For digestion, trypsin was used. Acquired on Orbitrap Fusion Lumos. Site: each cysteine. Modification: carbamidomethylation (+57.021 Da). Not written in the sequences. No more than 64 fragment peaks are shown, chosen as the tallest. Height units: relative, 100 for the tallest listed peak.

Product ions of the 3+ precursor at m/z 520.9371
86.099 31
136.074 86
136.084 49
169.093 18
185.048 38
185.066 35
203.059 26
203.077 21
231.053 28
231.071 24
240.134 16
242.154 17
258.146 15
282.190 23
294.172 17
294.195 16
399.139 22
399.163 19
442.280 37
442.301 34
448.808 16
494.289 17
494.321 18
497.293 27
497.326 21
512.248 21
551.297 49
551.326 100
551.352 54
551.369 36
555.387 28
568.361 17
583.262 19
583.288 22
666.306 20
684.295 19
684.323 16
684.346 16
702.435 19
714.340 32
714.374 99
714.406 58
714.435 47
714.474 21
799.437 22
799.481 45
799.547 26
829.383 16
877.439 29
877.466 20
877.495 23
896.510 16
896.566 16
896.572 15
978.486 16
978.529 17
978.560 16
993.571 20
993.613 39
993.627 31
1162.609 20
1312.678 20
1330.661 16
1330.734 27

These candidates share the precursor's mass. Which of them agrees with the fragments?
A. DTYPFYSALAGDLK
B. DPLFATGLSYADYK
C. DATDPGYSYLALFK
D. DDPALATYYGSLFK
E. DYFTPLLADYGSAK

Option D.

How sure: 99%
Fragment ions:
- y2, 294.172
- y4, 494.289
- y5, 551.326
- y6, 714.374
- y7, 877.439
- y8, 978.486
- y10, 1162.609
- y12, 1330.734
- b2, 231.053
- b4, 399.163
- b5, 512.248
- b6, 583.262
- b7, 684.323
- y12-H2O, 1312.678
- b7-H2O, 666.306
- b8-H2O, 829.383
- a2, 203.059
- int. GSL-H2O, 240.134
- int. GSL, 258.146
- imm. L/I, 86.099
- imm. Y, 136.074